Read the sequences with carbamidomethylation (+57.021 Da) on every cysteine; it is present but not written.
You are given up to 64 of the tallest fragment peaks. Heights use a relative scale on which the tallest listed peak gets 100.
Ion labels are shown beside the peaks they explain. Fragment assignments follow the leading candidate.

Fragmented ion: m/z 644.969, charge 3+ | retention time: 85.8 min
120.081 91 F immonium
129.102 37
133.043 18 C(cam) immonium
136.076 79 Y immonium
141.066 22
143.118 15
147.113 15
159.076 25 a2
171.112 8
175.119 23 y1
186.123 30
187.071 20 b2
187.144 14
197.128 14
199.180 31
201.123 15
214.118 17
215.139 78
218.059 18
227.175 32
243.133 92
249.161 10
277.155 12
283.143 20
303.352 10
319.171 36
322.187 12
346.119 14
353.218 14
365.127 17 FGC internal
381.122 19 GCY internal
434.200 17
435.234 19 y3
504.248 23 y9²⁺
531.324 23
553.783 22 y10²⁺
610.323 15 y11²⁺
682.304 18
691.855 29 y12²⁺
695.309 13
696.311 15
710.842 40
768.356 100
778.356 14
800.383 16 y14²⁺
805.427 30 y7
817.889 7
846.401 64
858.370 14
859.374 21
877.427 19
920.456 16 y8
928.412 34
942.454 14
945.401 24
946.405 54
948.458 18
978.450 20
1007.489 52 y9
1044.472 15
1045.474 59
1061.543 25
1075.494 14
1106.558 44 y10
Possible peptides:
* GEFGCYIVSDGANKPYR (confidence 50%)
* GEFGCYLVSDGANKPYR (confidence 50%)
Mass alone cannot separate the I and L versions.

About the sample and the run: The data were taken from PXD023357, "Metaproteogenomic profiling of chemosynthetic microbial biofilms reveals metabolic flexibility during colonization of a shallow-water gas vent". The sample: organism: microbial mat metagenome (Epsilon- and Gammaproteobacteria); material: filamentous microbial biofilm; setting: shallow-water marine gas vent, about 3 m depth; extract: total protein, Laemmli buffer and urea, in-gel trypsin digest; method: label-free nanoLC-MS/MS, C18, Q Exactive HF, data-dependent acquisition. The digesting enzyme was trypsin.